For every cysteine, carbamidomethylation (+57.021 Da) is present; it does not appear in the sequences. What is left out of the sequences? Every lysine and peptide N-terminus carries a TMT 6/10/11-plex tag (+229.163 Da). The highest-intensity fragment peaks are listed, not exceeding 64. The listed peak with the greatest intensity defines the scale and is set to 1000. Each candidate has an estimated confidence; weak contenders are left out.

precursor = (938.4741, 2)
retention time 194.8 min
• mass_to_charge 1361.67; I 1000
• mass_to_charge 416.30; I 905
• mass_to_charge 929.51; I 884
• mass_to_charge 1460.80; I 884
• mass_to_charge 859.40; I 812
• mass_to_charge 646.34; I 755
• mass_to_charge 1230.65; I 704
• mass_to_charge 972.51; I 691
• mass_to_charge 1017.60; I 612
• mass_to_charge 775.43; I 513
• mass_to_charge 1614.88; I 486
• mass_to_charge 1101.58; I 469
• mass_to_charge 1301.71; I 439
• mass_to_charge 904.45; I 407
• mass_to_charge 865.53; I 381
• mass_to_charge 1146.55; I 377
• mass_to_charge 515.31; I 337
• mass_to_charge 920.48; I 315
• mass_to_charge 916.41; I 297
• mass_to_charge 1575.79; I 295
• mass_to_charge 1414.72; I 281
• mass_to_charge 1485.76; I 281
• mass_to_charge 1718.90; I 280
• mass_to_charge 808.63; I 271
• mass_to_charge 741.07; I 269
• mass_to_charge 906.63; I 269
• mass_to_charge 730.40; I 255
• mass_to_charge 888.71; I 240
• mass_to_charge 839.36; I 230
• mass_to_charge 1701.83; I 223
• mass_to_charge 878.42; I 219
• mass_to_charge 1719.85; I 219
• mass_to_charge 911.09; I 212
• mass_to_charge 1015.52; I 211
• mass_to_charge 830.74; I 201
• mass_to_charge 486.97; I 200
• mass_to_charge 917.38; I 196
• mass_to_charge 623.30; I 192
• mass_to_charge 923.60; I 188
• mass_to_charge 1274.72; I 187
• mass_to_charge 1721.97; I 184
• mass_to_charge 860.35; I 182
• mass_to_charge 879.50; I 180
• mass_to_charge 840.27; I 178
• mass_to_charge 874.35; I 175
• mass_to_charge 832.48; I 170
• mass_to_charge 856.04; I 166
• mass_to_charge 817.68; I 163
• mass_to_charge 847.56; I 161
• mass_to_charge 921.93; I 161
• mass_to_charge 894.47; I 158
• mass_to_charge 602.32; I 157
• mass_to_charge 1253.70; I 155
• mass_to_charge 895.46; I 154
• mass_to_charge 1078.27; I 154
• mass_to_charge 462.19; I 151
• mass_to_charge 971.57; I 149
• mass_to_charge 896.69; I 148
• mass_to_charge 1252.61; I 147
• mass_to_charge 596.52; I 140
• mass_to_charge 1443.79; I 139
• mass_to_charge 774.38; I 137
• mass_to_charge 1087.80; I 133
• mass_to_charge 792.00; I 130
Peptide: ADVSQELEEALAESR
Certainty: 0.99
Modifications: only the fixed ones
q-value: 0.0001
Organism: Rattus norvegicus
Neutral mass: 1874.934 Da
Order not fixed by the main ion series: none
Annotated peaks: 1361.67 y12; 416.30 b2; 929.51 p-18^2; 1460.80 y13; 859.40 b6; 646.34 y6; 1230.65 b9; 972.51 b7; 1017.60 y9; 775.43 y7; 1614.88 b13; 1101.58 b8; 1301.71 b10; 904.45 y8; 1146.55 y10; 515.31 b3; 1575.79 y14; 1414.72 b11; 1485.76 b12; 730.40 b5; 1701.83 b14; 1274.72 y11; 860.35 b6 13C; 602.32 b4; 462.19 y4

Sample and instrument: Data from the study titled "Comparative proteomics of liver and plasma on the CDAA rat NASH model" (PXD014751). The biological material was derived from Rattus norvegicus. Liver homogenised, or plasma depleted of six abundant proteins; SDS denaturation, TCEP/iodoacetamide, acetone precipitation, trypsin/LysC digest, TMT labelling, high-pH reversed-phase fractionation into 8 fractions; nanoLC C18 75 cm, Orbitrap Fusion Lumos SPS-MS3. Protease for the digest: trypsin. Instrument and fragmentation method: Orbitrap Fusion Lumos, CID. Fragments were measured at unit resolution, so match them within 0.5 m/z.